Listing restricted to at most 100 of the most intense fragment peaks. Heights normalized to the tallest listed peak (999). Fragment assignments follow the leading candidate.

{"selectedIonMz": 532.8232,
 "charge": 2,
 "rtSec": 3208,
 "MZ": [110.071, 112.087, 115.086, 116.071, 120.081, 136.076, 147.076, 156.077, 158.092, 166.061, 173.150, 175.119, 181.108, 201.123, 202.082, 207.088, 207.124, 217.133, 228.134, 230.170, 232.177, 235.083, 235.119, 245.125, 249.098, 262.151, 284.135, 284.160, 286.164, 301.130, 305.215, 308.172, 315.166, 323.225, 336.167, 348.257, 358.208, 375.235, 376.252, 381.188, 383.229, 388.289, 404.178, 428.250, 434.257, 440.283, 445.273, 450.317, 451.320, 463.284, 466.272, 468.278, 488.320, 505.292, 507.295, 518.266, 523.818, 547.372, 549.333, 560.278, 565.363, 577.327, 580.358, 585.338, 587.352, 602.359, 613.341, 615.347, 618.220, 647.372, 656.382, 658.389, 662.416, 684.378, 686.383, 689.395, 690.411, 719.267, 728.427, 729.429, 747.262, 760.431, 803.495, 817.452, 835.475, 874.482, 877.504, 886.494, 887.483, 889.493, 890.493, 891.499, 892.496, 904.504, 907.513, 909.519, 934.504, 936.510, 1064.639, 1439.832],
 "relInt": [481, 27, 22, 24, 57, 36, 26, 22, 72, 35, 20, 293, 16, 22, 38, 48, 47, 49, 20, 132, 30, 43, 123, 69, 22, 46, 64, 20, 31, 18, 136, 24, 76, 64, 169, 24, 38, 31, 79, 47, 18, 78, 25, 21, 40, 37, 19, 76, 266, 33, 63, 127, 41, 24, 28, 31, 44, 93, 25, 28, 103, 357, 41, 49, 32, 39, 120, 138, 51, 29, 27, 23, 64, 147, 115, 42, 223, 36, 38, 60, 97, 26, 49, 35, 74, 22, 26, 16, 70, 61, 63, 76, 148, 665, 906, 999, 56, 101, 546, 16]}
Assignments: imm R-NH3 112.09, y1-NH3 158.09, y1 175.12, y2-NH3 245.13, y2 262.15, cleaved tag 305.22, a1 348.26, y3-NH3 358.21, y3 375.24, b1 376.25, b2-H2O 445.27, b2 463.28, y4 488.32, prec-H2O++ 523.82, a3 549.33, b3 577.33, y5-NH3 585.34, y5 602.36, a4 662.42, y6 689.40, b4 690.41, b5 803.50, prec 1064.64
Possible peptides:
  (+304.21)-ASNLLSR (0.99)
PTMs: a TMTpro tag on the N-terminus; Error: +0.8 ppm; Explained intensity: 25%; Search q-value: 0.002; Protein match: Protein PRRC2A (Prrc2a, Q7TSC1); Residues: 158-164; Protein's organism: Mus musculus; Precursor neutral mass: 1063.632 Da; Order not fixed by the main ion series: none

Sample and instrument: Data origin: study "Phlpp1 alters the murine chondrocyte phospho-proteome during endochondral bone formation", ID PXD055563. organism=Mus musculus. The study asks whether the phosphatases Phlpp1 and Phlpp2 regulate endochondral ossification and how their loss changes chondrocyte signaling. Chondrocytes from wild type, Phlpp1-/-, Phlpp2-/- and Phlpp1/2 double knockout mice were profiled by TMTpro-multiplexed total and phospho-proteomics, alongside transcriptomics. Sample conditions: material: chondrocytes; extract: total protein (unenriched); fraction: 07. Digestion of the proteins employed trypsin. Measurements were performed with Orbitrap Fusion Lumos as the instrument.